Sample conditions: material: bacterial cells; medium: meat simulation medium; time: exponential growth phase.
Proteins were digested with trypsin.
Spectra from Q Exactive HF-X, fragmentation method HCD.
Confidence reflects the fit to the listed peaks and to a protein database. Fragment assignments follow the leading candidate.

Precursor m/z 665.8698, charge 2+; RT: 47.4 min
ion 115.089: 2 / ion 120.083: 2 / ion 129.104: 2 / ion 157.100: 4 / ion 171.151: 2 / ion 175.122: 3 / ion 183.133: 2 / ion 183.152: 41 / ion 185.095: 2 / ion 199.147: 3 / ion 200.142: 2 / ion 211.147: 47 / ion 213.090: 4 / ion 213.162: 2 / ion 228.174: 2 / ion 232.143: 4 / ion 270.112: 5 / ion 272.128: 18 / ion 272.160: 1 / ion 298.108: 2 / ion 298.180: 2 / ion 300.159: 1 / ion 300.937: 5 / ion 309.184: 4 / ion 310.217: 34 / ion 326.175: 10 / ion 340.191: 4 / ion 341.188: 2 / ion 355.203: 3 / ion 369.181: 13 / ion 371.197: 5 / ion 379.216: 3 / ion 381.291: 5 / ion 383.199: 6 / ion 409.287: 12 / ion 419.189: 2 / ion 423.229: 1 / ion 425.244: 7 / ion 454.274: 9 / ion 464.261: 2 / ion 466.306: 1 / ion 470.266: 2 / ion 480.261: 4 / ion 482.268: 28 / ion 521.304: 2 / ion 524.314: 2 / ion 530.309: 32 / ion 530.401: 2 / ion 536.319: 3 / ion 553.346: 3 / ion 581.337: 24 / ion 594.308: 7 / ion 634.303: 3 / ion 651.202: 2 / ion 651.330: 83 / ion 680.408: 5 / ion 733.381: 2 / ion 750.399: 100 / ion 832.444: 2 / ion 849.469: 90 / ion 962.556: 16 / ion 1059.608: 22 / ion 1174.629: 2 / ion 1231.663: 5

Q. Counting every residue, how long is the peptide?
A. Number of residues: 13.

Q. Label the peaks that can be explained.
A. 175.122 = y1, 232.143 = y2, 379.216 = y3, 480.261 = y4, 594.308 = y5, 651.330 = y6, 750.399 = y7, 849.469 = y8, 962.556 = y9, 1059.608 = y10, 530.309 = y10²⁺, 1174.629 = y11, 1231.663 = y12, 157.100 = b2, 272.128 = b3, 369.181 = b4, 482.268 = b5, 581.337 = b6, 680.408 = b7, 634.303 = y6-NH3, 832.444 = y8-NH3, 521.304 = y10-H2O²⁺, 464.261 = b5-H2O, 129.104 = a2, 341.188 = a4, 454.274 = a5, 553.346 = a6, 171.151 = internal-VV-CO, 183.152 = internal-PI-CO, 185.095 = internal-DP-CO, 199.147 = internal-VV, 211.147 = internal-PI, 213.090 = internal-DP, 213.162 = internal-IV, 270.112 = internal-GDP, 310.217 = internal-PIV, 326.175 = internal-DPI, 383.199 = internal-GDPI, 409.287 = internal-PIVV, 425.244 = internal-DPIV, 466.306 = internal-PIVVG, 120.083 = imm(F)

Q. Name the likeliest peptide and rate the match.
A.
1) VGDPIVVGNTFGR	99%